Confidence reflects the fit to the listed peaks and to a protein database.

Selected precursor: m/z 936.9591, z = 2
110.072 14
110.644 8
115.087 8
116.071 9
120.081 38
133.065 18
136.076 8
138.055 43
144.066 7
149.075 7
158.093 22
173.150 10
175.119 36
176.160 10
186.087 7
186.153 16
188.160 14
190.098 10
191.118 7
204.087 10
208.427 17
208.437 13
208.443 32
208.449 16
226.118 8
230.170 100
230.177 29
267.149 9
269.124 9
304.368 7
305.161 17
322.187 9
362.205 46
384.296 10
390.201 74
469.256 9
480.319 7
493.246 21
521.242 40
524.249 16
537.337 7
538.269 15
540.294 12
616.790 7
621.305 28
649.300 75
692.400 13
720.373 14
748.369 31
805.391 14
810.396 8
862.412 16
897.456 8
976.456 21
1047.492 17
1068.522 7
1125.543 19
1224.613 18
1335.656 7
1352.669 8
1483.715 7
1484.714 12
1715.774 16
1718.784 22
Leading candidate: (tmt)-C(cam)MQVGGNANATAFFR
Certainty: confident
Theoretical neutral mass: 1871.8974 Da
Precursor error: +3.4 ppm
Matched intensity: 62%
Bonds covered: 12 of 14
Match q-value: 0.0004
Taxon: Homo sapiens
Observed mass: 1871.904 Da
Residues the ladder does not order: N9-T11
Annotation:
* 120.081 = F immonium
* 158.093 = y1-NH3
* 175.119 = y1
* 186.087 = internal-NA
* 230.170 = whole tag
* 305.161 = y2-NH3
* 322.187 = y2
* 362.205 = a1
* 390.201 = b1
* 469.256 = y3
* 493.246 = a2
* 521.242 = b2
* 540.294 = y4
* 621.305 = a3
* 649.300 = b3
* 720.373 = a4
* 748.369 = b4
* 805.391 = b5
* 862.412 = b6
* 897.456 = y8
* 976.456 = b7
* 1047.492 = b8
* 1068.522 = y10
* 1125.543 = y11
* 1224.613 = y12
* 1335.656 = y13-NH3
* 1352.669 = y13
* 1483.715 = y14
* 1484.714 = y14 iso1

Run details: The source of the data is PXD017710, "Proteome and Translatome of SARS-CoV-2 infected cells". The sample is from Homo sapiens. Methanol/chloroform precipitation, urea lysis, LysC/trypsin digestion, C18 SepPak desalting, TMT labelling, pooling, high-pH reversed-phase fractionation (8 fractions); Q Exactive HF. The sample: run type: fraction series; material: cells; fraction: 7. The proteins were cleaved with trypsin. Instrument and fragmentation method: Q Exactive HF, HCD.